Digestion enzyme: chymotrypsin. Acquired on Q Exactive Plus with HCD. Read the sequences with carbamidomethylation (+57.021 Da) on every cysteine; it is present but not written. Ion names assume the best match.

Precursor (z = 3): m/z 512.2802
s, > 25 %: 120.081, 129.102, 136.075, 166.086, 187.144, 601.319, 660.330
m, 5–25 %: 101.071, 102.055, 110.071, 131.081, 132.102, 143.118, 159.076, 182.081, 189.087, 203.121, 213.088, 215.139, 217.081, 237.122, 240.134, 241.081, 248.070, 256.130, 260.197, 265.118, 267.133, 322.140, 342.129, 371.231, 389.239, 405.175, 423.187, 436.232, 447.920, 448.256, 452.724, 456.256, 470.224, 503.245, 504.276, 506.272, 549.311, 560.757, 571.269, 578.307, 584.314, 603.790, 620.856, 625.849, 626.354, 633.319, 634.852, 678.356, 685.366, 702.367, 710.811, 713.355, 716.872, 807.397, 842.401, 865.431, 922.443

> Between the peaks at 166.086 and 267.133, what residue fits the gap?
Delta = 101.047; match: threonine (T) (residue mass 101.048).

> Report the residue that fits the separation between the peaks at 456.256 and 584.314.
The interval measures 128.058 and matches glutamine (Q), residue mass 128.059.

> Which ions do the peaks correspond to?
166.086 is y1; 267.133 is y2; 456.256 is b4; 584.314 is b5; 713.355 is b6; 842.401 is b7; 578.307 is b10²⁺; 634.852 is b11²⁺; 625.849 is b11-H2O²⁺; 685.366 is a6; 506.272 is precursor-H2O³⁺; 101.071 is imm. Q; 102.055 is imm. E; 120.081 is imm. F; 626.354 is b11-H2O²⁺ isotope

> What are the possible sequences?
  RAIDQEEKGKITF - 99%
Probably co-isolated: TGYTPDEKL (2+, m/z 512.25): 132.102 is y1; 159.076 is b2; 260.197 is y2; 322.140 is b3; 389.239 is y3; 423.187 is b4; 601.319 is y5; 702.367 is y6; 865.431 is y7; 922.443 is y8